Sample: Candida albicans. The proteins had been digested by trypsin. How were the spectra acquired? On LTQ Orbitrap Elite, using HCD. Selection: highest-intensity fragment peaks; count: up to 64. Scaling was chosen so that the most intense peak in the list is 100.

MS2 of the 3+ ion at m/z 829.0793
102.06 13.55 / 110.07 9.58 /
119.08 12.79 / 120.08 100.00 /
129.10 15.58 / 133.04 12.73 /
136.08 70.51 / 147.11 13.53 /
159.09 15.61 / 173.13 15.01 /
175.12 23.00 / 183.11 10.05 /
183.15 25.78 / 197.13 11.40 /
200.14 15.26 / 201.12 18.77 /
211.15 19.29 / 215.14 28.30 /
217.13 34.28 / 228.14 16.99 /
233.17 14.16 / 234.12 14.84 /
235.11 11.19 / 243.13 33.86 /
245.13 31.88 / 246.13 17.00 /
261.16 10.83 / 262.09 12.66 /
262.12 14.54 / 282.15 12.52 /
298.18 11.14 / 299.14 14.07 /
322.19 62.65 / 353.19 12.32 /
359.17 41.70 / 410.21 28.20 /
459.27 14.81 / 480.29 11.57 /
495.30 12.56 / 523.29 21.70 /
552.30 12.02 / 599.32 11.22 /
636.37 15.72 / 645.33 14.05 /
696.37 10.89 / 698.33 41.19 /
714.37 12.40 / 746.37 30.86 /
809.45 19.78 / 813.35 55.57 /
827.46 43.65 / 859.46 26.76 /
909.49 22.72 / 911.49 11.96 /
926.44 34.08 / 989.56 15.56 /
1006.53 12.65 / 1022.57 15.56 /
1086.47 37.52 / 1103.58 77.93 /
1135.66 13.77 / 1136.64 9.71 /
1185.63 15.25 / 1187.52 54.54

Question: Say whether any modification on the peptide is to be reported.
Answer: Yes, the peptide has carbamidomethylation on C14.

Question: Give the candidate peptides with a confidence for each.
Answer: IPISSLSEPFNITC(+57.02)IDFNDFR
How sure: 99%

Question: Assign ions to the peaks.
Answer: Imm-E (102.06), Imm-F (120.08), Imm-C(cam) (133.04), y1+ (175.12), a2+ (183.15), b2+ (211.15), int PIS (298.18), y2+ (322.19), int PFN (359.17), b5-H2O+ (480.29), y5+ (698.33), b8-H2O+ (809.45), y6+ (813.35), b8+ (827.46), y7+ (926.44), y8+ (1086.47), b11+ (1185.63), y9+ (1187.52)

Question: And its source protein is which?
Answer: Tricalbin (TCB1, A0A1D8PEY6), residues 477 to 497.

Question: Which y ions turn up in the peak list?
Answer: y1, y2, y5, y6, y7, y8 and y9.